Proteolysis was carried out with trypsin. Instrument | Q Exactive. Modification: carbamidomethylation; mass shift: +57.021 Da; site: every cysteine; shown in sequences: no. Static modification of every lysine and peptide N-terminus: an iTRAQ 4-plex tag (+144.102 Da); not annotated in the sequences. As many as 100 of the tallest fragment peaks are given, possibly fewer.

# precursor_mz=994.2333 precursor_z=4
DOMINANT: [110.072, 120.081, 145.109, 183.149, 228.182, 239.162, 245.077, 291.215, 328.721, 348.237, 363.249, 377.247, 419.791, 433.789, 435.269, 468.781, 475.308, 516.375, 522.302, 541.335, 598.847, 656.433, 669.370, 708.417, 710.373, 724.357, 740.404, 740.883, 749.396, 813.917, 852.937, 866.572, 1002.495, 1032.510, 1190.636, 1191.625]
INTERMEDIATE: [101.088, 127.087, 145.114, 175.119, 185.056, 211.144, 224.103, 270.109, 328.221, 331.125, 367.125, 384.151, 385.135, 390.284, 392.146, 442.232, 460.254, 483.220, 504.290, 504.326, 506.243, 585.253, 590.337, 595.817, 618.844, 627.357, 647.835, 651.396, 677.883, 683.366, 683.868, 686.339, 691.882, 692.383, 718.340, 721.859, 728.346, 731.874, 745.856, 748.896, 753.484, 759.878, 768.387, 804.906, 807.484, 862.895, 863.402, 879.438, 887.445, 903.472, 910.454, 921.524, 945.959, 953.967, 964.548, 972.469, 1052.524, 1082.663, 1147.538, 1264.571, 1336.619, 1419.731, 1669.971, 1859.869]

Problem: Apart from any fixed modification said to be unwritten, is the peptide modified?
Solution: Yes, list phosphorylation on S4.

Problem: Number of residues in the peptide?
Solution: It has 31 residues.

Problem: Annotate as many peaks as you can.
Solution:
y16(2+) 1002.495
y13(2+) 852.937
b4-H3PO4 656.433
y4 522.302
b9-H3PO4(2+) 598.847
y10(2+) 710.373
b12-H3PO4(2+) 749.396
b4-H3PO4(2+) 328.721
y1 291.215
tag ion 145.109
immonium F 120.081
y5 669.370
y3 435.269
b6-H3PO4 866.572
b5-H3PO4(2+) 377.247
b6-H3PO4(2+) 433.789
b13-H3PO4(2+) 813.917
y6 740.404
y2 348.237
b2 516.375
internal ED 245.077
y8 1032.510
internal PI-CO 183.149
b8-H3PO4(2+) 541.335
y10 1419.731
b10-H3PO4(2+) 627.357
internal PSDGLD 585.253
y9 1147.538
b13(2+) 13C 863.402
b13(2+) 862.895
y14(2+) 910.454
b6 964.548
b9(2+) 647.835
b11-H3PO4(2+) 691.882
internal TND 331.125
y4-H2O 504.290
internal DEF 392.146
y15(2+) 953.967
internal PI 211.144
b5-H3PO4 753.484
y7 903.472
b14-H3PO4(2+) 887.445

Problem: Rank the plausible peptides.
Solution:
1. VKAS[+79.9663]PITNDGEDEFVPSDGLDKDEYAFSSGK 0.99

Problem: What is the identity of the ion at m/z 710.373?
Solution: m/z 710.373 is labelled y10(2+), which refers to the last 10 residues (KDEYAFSSGK), charge 2+.

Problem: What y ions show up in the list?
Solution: y1, y2, y3, y4, y5, y6, y7, y8, y9, y10, y13, y14, y15 and y16.

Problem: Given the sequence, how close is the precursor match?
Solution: From the calculated m/z, 994.2324, an error of +0.9 ppm follows.